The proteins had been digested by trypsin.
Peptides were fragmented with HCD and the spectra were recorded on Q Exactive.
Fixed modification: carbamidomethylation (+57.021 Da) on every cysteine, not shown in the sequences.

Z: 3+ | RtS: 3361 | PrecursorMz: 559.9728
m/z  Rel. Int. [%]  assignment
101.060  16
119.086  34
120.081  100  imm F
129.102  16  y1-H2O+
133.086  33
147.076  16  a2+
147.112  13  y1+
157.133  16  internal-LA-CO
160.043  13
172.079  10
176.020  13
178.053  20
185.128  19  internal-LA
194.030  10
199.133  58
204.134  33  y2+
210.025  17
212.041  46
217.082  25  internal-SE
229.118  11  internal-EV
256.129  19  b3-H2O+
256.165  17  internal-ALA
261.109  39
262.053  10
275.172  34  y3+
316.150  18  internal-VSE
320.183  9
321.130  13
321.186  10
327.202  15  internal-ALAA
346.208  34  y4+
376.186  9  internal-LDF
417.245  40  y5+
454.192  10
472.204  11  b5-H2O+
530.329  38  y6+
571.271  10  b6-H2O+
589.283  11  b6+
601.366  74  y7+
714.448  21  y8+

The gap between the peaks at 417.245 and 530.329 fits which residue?
The match is leucine or isoleucine (L/I): gap 113.084, residue mass 113.084.

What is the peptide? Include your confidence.
SSVSEVLDFLALAAAGK
Est. probability: 0.99

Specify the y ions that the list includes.
y1, y2, y3, y4, y5, y6, y7 and y8.